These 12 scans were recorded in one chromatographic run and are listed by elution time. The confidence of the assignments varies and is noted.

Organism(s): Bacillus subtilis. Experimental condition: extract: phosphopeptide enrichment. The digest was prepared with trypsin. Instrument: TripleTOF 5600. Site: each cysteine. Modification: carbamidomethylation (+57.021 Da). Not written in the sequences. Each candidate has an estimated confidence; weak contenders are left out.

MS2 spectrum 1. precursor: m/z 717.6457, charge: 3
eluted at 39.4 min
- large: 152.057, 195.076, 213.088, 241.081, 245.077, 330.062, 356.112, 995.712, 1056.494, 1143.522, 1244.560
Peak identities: 1056.494 y9+ | 1143.522 y10+ +S | 1244.560 y11+ +T | 241.081 b2-H2O+ | 356.112 b3-H2O+ | 245.077 int(ED)
Best match: EEDELGYATSTDYDETGKK
Conf.: tentative
Other contenders: none in contention
Measured neutral mass: 2149.915 Da

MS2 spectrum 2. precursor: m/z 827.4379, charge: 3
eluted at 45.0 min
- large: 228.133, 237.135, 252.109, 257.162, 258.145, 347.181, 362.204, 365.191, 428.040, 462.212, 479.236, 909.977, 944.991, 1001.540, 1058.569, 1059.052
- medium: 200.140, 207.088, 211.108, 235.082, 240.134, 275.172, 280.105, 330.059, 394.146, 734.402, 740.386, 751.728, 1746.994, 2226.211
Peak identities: 275.172 y2+ +QK | 362.204 y3+ +S | 944.991 y18++ | 1001.540 y19++ +I | 1058.569 y20++ +N | 751.728 y21+++ +H | 228.133 b2+ +IN | 365.191 b3+ +H | 479.236 b4+ +N | 734.402 b7+ +IAA | 257.162 y2-H2O+ | 258.145 y2-NH3+ | 211.108 b2-NH3+ | 347.181 b3-H2O+ | 462.212 b4-NH3+ | 200.140 a2+ | 252.109 int(NH)
Best match: INHNIAALNTLNRLSSNNSASQK
Conf.: fairly confident
Other contenders: none in contention
Elemental formula: C102H174N36O36; Error: +1.1 ppm; Share of listed intensity explained: 73%; Measured neutral mass: 2479.292 Da; Residues the ladder does not order: I1-N2, L8-A20, Q22-K23

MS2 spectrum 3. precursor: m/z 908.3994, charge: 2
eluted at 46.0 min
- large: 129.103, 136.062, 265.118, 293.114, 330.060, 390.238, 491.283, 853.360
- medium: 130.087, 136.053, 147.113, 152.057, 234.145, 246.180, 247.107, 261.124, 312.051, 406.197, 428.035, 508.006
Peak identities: 147.113 y1+ +K | 234.145 y2+ +S | 853.360 y7+ | 293.114 b2+ +EY | 406.197 b3+ +L | 129.103 y1-H2O+ | 130.087 y1-NH3+ | 265.118 a2+ | 261.124 int(PY) | 390.238 int(YLI)
Best match: EYLITGGNDPYDEDSK
Conf.: fairly confident
Other contenders: none in contention
Elemental formula: C78H114N18O32; Error: -0.2 ppm; Share of listed intensity explained: 54%; Measured neutral mass: 1814.784 Da; Residues the ladder does not order: E1-Y2, I4-D9, P10-D14

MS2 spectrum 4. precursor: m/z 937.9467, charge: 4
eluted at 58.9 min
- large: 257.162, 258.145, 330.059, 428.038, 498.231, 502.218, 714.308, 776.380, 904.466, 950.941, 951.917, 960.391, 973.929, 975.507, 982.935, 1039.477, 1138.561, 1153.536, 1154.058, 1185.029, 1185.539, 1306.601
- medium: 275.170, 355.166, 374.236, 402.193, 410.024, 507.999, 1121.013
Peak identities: 275.170 y2+ +QK | 374.236 y3+ +V | 776.380 y7+ | 904.466 y8+ +K | 975.507 y9+ +A | 1138.561 y10+ +Y | 498.231 b4+ | 714.308 b6+ +TD | 960.391 b8+ +M(ox)V | 982.935 b16++ | 1039.477 b17++ +I | 1121.013 b18++ +Y | 1185.029 b20++ +AG | 257.162 y2-H2O+ | 258.145 y2-NH3+ | 973.929 b16-H2O++ | 1185.539 b20++ isotope
Best match: RPEDTDM(ox)VIFRENTEDIYAGIEYAKGSEEVQK
Conf.: fairly confident
Other contenders: none in contention
Elemental formula: C161H250N42O59S; Error: +0.1 ppm; Share of listed intensity explained: 73%; Measured neutral mass: 3747.758 Da; Residues the ladder does not order: R1-D4, T5-D6, M7-V8, I9-D16, A19-G20, I21-E22, G26-E29, Q31-K32

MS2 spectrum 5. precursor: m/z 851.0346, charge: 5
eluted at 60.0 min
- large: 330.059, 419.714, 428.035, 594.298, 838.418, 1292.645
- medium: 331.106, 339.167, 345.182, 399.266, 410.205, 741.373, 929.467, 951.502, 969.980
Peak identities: 594.298 y4+ | 741.373 y5+ +F | 838.418 y6+ +P | 419.714 y6++ | 951.502 y7+ +L | 1292.645 y21++ | 410.205 int(FVY)
Best match: ALLQLAM(ox)EHEIHHKGNLFVYVREMGHTELPFYQQR
Conf.: tentative
Other contenders: ALLQLAMEHEIHHKGNLFVYVREM(ox)GHTELPFYQQR (doubtful)
Measured neutral mass: 4250.137 Da

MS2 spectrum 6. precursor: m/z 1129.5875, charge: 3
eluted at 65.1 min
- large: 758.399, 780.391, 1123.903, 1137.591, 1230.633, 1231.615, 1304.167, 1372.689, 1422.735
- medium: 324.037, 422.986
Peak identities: 758.399 y13++ | 1137.591 y20++ | 1230.633 y22++ +GE | 1304.167 y23++ +F | 1372.689 y24++ +H | 780.391 b8+ | 1123.903 precursor-NH3+++
Best match: AKGGTEVHFGEFGIQALEASWITNRQIEAAR
Conf.: tentative
Other contenders: none in contention
Measured neutral mass: 3385.741 Da

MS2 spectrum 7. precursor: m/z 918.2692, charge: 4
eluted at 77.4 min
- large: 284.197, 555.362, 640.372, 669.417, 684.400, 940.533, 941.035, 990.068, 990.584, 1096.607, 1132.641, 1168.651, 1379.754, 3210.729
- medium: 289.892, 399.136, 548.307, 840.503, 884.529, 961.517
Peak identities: 555.362 y5+ | 684.400 y6+ +E | 884.529 y8+ +SL | 669.417 y12++ | 840.503 y15++ +IND | 940.533 y17++ +AE | 990.068 y18++ +V | 1096.607 y20++ +NV | 284.197 b3+ +AIV | 640.372 b6+ +VQE | 548.307 b10++
Best match: AIVVQEAQKQAGIAANVVAEINDRAILSLEAPVLR
Conf.: fairly confident
Other contenders: none in contention
Elemental formula: C161H277N47O50; Error: -2.7 ppm; Share of listed intensity explained: 58%; Measured neutral mass: 3669.048 Da; Residues the ladder does not order: A1-V3, V4-E6, A7-Q10, A11-A15, N16-V17, A19-E20, I21-D23, R24-L27, S28-L29, A31-R35

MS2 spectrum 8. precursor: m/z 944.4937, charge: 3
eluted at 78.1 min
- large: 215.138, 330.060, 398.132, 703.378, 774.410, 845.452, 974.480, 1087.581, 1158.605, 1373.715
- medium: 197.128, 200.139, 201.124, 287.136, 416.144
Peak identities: 703.378 y6+ | 774.410 y7+ +A | 845.452 y8+ +A | 974.480 y9+ +E | 1087.581 y10+ +L | 1158.605 y11+ +A | 1373.715 y13+ +NT | 416.144 b4+ | 287.136 y2-NH3+ | 398.132 b4-H2O+ | 197.128 int(TL-H2O) | 201.124 int(VT) | 215.138 int(TL)
Best match: EGNDVTLFAVGKQVNTALEAAAQLSER
Conf.: fairly confident
Other contenders: none in contention
Elemental formula: C121H199N35O43; Error: +4.6 ppm; Share of listed intensity explained: 94%; Measured neutral mass: 2830.459 Da; Residues the ladder does not order: E1-D4, V5-V14, N15-T16, A22-R27

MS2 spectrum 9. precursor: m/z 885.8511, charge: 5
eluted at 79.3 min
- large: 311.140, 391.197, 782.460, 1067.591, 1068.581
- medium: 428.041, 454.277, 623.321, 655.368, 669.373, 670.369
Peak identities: 454.277 y4+ | 669.373 y6+ +SQ | 782.460 y7+ +L | 1067.591 y10+ +GEV | 391.197 b3+ +NLY | 311.140 int(YF)
Best match: NLYFVCLTHFSETVDGYVAFKPINLDNTVGEVLSQHGLK
Conf.: tentative
Other contenders: none in contention
Measured neutral mass: 4424.219 Da

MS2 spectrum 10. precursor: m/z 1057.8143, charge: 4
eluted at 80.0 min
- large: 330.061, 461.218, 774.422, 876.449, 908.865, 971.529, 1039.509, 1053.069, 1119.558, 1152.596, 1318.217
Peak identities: 876.449 y7+ | 1039.509 y8+ +Y | 1152.596 y9+ +I | 1318.217 b24++
Best match: LMQSGEIINLILRDEAIHGVYVGLLAQEIYNKQTEEK
Conf.: tentative
Other contenders: none in contention
Measured neutral mass: 4227.228 Da

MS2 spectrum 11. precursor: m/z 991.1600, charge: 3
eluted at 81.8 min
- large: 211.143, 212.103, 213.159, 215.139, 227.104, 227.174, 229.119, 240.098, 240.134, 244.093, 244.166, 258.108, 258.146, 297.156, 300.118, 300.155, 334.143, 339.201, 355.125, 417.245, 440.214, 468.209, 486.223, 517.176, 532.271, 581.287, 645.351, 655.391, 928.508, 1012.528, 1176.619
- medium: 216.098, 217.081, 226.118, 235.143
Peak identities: 417.245 y4+ | 532.271 y5+ +D | 645.351 y6+ +L | 258.108 b2+ +EQ | 486.223 b4+ +DL | 928.508 y9-CH4SO+ | 1176.619 y11-CH4SO+ | 240.098 b2-H2O+ | 355.125 b3-H2O+ | 468.209 b4-H2O+ | 581.287 b5-H2O+
Best match: EQDLLLSCGETISSVVFTSM(ox)LLDNGVK
Conf.: tentative
Other contenders: none in contention
Measured neutral mass: 2970.458 Da

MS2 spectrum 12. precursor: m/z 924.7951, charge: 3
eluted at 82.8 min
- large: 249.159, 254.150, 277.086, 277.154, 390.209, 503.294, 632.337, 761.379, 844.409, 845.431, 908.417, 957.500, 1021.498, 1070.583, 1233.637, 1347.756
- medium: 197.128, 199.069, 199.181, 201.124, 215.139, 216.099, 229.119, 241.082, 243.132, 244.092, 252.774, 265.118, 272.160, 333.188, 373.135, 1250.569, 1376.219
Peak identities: 333.188 y3+ +GTR | 390.209 y4+ +G | 503.294 y5+ +L | 632.337 y6+ +E | 761.379 y7+ +E | 908.417 y8+ +M(ox) | 1021.498 y9+ +I | 272.160 b3+ +AVT | 957.500 y9-CH4SO+ | 1070.583 y10-CH4SO+ | 254.150 b3-H2O+ | 201.124 int(VT) | 215.139 int(IE-CO) | 216.099 int(GGT) | 243.132 int(IE) | 244.092 int(EN) | 249.159 int(YI-CO) | 265.118 int(TY) | 277.086 int(M(ox)E) | 277.154 int(YI) | 373.135 int(EEN)
Best match: AVTYIEENEEAIIYLIM(ox)EELGGTR
Conf.: tentative
Other contenders: AVTYIEENEEAIIYLIM(ox)EEIGGTR (tentative)
Measured neutral mass: 2771.363 Da